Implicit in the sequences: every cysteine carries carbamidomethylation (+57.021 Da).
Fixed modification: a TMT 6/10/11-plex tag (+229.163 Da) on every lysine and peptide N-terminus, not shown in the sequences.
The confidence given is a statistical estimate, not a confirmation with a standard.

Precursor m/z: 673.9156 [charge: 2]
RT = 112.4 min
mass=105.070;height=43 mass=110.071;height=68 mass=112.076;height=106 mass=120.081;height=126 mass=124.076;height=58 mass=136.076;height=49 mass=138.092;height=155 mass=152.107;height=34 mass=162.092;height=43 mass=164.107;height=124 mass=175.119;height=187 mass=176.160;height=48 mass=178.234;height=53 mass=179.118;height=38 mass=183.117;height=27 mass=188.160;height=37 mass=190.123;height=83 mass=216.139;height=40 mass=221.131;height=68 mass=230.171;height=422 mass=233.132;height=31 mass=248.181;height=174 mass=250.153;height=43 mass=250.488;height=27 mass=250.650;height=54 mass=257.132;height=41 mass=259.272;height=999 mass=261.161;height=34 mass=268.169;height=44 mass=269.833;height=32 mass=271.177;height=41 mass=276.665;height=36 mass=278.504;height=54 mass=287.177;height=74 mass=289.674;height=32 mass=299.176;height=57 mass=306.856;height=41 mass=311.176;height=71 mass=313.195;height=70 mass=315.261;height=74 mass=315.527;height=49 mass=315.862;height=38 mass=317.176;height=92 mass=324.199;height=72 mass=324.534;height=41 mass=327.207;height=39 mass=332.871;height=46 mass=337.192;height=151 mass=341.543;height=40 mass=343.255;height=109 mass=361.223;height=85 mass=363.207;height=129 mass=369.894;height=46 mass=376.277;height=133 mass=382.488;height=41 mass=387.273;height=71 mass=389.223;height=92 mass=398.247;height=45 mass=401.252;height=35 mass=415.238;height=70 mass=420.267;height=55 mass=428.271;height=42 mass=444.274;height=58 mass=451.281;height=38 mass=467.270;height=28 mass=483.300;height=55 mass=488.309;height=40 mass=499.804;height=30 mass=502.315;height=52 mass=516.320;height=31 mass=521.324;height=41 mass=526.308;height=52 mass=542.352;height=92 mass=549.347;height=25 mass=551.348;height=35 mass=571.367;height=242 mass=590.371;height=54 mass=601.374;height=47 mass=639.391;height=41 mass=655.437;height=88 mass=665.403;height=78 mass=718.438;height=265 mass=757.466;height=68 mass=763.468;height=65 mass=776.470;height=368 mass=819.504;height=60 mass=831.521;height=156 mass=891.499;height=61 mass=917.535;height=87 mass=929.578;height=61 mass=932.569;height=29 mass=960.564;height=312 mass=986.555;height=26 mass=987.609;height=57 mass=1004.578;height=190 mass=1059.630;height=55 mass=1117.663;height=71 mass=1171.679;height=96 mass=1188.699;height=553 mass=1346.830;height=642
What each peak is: 175.12: y1 +R, 387.27: y3 +VL, 516.32: y4 +E, 776.47: y6 +FI, 891.50: y7 +D, 1004.58: y8 +L, 343.26: b1 +L, 571.37: b3 +LD, 718.44: b4 +F, 831.52: b5 +I, 960.56: b6 +E, 1059.63: b7 +V, 271.18: y2-NH3, 315.26: a1, 932.57: a6, 665.40: precursor-NH3++, 1346.83: precursor, 120.08: F immonium, 230.17: cleaved tag
Call: LLDFIEVLR
How sure: 99%
Mods: only the fixed ones; Elemental formula: C61[13C]4H108N13[15N]O16; Calculated mass: 1345.8172 Da; Share of listed intensity explained: 36%; Cleavages seen: 8 of 8; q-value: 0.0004; Observed mass: 1345.817 Da; Residues whose order the peaks leave open: none

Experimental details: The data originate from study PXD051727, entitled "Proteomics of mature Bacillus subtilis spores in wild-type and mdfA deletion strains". Taxon: Bacillus subtilis PY79. The peptides come from proteins digested with trypsin. The peptides were measured on Orbitrap Fusion.